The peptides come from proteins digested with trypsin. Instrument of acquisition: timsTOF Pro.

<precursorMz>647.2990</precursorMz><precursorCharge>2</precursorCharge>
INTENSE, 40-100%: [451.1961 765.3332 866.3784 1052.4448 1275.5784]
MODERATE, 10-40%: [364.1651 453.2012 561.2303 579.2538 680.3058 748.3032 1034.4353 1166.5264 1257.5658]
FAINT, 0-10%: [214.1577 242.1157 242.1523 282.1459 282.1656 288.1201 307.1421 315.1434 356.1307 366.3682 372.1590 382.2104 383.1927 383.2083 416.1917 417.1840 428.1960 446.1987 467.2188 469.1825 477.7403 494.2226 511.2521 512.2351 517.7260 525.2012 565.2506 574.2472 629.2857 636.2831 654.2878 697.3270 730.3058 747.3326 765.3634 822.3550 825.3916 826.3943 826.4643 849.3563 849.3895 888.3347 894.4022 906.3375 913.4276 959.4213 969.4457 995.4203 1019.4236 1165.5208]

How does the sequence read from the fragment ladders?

In neutral form, the 2+ precursor at m/z 647.2990 has a mass of 1292.583 Da.

Start at 19.018 (water plus a proton) and follow the y series from the C-terminus:
y2 307.1421: +288.1243 = a gap consistent with C(+57.02) + K
y3 364.1651: +57.0230 = G
y4 451.1961: +87.0310 = S
y5 579.2538: +128.0577 = Q
y6 765.3332: +186.0794 = W
y7 866.3784: +101.0452 = T
y8 995.4203: +129.0419 = E
y9 1052.4448: +57.0245 = G
y10 1165.5208: +113.0760 = L/I
Remainder from the last y ion to MH+: 128.07 = Q

Result: QLGETWQSG[288.1243 Da], incomplete where a mass is shown. I and L are not distinguished.

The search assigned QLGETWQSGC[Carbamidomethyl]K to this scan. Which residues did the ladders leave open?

C[Carbamidomethyl]K accounts for the 288.1243 gap (calc. 288.126).
Peptide mass: 1292.582 Da (calculated).

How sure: 99%
Ions assigned: [(214.1577, "a2"), (242.1523, "b2"), (282.1459, "b3-NH3"), (288.1201, "int(GET)"), (307.1421, "y2"), (315.1434, "int(WQ)"), (364.1651, "y3"), (416.1917, "int(TWQ)"), (451.1961, "y4"), (511.2521, "b5-H2O"), (512.2351, "b5-NH3"), (517.7260, "y9-H2O++"), (579.2538, "y5"), (697.3270, "b6-H2O"), (747.3326, "y6-H2O"), (748.3032, "y6-NH3"), (765.3332, "y6"), (825.3916, "b7-H2O"), (826.3943, "b7-H2O M+1"), (849.3563, "y7-NH3"), (866.3784, "y7"), (969.4457, "b9-H2O"), (995.4203, "y8"), (1034.4353, "y9-H2O"), (1052.4448, "y9"), (1165.5208, "y10")]